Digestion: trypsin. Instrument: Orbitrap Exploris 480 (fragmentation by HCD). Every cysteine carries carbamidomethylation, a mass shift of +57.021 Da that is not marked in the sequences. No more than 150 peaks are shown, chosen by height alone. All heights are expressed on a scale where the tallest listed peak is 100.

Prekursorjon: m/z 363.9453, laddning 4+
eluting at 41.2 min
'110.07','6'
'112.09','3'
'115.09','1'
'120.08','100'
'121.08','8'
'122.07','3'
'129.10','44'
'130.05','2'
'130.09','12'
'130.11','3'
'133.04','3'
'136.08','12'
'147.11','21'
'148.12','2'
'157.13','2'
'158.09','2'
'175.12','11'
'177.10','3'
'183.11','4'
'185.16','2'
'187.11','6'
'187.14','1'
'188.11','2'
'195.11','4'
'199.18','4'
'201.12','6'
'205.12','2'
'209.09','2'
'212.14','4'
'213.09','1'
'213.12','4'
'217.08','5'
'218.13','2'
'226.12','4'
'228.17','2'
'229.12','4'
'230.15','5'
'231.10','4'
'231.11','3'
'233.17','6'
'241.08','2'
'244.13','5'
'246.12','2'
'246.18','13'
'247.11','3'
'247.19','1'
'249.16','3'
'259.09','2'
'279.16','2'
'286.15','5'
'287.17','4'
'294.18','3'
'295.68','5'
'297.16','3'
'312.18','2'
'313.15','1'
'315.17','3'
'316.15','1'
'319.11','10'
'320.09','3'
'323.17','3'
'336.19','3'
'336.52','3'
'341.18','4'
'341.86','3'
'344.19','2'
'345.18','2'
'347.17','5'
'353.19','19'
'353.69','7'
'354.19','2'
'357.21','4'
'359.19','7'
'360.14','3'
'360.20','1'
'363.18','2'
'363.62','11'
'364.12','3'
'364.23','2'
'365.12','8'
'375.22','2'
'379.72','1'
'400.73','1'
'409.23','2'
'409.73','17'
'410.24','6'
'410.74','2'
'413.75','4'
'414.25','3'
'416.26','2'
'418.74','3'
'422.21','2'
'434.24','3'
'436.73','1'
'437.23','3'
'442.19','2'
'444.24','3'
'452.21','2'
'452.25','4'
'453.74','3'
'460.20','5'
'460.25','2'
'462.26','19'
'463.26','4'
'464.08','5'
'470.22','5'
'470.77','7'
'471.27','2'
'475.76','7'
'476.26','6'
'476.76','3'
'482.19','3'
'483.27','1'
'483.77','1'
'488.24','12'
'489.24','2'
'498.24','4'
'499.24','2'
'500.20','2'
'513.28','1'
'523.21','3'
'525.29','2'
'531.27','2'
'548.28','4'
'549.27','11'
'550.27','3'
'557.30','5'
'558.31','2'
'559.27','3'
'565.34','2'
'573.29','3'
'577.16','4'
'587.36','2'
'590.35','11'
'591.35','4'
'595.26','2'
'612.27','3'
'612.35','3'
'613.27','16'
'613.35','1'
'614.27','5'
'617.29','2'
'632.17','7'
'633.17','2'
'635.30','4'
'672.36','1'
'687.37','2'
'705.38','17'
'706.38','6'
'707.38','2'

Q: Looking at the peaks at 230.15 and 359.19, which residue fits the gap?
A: Measured gap 129.04 versus residue mass 129.04: a match to glutamate (E).

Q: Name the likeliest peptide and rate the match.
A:
- KTEEFLDKSEVK [confident, 99%]

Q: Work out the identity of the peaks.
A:
- 147.11: y1
- 246.18: y2
- 375.22: y3
- 462.26: y4
- 590.35: y5
- 295.68: y5++
- 705.38: y6
- 353.19: y6++
- 409.73: y7++
- 483.27: y8++
- 230.15: b2
- 359.19: b3
- 488.24: b4
- 635.30: b5
- 129.10: y1-H2O
- 130.09: y1-NH3
- 228.17: y2-H2O
- 357.21: y3-H2O
- 444.24: y4-H2O
- 287.17: y5-NH3++
- 687.37: y6-H2O
- 344.19: y6-H2O++
- 400.73: y7-H2O++
- 212.14: b2-H2O
- 213.12: b2-NH3
- 341.18: b3-H2O
- 470.22: b4-H2O
- 617.29: b5-H2O
- 531.27: b9-NH3++
- 201.12: internal-LD-CO
- 213.09: internal-TE-H2O
- 217.08: internal-SE
- 229.12: internal-LD
- 231.10: internal-TE
- 241.08: internal-EE-H2O
- 244.13: internal-DK
- 259.09: internal-EE
- 316.15: internal-SEV
- 345.18: internal-KSE
- 360.14: internal-TEE
- 460.20: internal-DKSE
- 120.08: immonium F
- 121.08: immonium F M+1
- 130.11: y1-H2O M+1
- 148.12: y1 M+1
- 247.19: y2 M+1
- 353.69: y6++ M+1
- 354.19: y6++ M+2
- 360.20: b3 M+1
- 410.24: y7++ M+1
- 410.74: y7++ M+2
- 463.26: y4 M+1
- 483.77: y8++ M+1
- 489.24: b4 M+1
- 591.35: y5 M+1
- 706.38: y6 M+1
- 707.38: y6 M+2

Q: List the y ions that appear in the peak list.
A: y1, y2, y3, y4, y5, y6, y7 and y8.